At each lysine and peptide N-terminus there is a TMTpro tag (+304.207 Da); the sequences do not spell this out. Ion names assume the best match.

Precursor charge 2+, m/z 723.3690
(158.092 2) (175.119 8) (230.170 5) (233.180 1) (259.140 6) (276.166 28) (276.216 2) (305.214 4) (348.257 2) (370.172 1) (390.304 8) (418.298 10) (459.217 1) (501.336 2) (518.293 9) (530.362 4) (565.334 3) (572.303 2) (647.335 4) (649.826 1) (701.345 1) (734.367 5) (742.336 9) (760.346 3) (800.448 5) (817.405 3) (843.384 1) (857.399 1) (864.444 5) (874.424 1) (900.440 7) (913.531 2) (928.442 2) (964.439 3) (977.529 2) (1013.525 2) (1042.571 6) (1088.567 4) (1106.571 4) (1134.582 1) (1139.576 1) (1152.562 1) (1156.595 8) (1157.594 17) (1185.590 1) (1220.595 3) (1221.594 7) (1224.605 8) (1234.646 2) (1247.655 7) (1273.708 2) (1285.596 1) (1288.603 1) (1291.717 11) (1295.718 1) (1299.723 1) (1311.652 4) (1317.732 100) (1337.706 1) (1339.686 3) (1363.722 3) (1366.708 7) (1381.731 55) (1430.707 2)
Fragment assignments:
175.119	y1 +R
276.166	y2 +T
518.293	y4 +LE
647.335	y5 +E
734.367	y6 +S
418.298	b1 +L
565.334	b2 +M(+15.99)
928.442	b5 +M(+15.99)SE
158.092	y1-NH3
259.140	y2-NH3
817.405	y7-CH4SO
964.439	y8-CH4SO
501.336	b2-CH4SO
864.444	b5-CH4SO
977.529	b6-CH4SO
1106.571	b7-CH4SO
1152.562	b7-H2O
390.304	a1
305.214	intact tag
Sequences that fit:
- LM(+15.99)M(+15.99)SELETR | almost certain
Calculated mass: 1444.7226 Da
Bonds covered: 7 of 8
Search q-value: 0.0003
Source protein: Adenylate kinase 4, mitochondrial (Ak4, Q9WUR9)
Location: 72-80
Taxon: Mus musculus

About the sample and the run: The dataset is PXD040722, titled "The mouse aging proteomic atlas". Sampled organism(s): Mus musculus. Sample conditions: strain: C57BL/6J; genotype: wild type; mixed in run: ages 6, 15, 24 and 30 months. Cleaved with trypsin. Which instrument? Orbitrap Fusion Lumos.